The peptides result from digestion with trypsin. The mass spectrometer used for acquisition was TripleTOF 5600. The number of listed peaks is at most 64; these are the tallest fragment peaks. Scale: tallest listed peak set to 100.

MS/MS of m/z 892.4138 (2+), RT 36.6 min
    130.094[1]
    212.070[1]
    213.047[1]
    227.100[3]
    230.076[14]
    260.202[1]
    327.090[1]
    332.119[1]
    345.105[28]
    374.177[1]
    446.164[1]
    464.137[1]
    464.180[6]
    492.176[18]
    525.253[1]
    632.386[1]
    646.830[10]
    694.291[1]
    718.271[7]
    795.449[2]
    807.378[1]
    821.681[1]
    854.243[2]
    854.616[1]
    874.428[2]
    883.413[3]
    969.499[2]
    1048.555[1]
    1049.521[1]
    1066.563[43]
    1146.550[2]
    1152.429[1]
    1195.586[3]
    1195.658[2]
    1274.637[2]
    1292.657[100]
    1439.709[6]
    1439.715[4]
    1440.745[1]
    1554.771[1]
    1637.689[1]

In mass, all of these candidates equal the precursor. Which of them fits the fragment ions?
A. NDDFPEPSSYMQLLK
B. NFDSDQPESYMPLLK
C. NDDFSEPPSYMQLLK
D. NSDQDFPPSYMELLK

A, peptide NDDFPEPSSYMQLLK. Matches among the b and y ions: 16 for A, 3 for B, 12 for C and 2 for D.

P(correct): 0.99
Peak assignments: y2 260.202; y5 632.386; y6 795.449; y8 969.499; y9 1066.563; y10 1195.586; y11 1292.657; y11++ 646.830; y12 1439.715; y13 1554.771; b2 230.076; b3 345.105; b4 492.176; b6 718.271; b10 1152.429; b14 1637.689; y9-H2O 1048.555; y9-NH3 1049.521; y11-H2O 1274.637; b2-H2O 212.070; b2-NH3 213.047; b3-H2O 327.090; a4 464.180; precursor-H2O++ 883.413; internal-PSSYMQ 694.291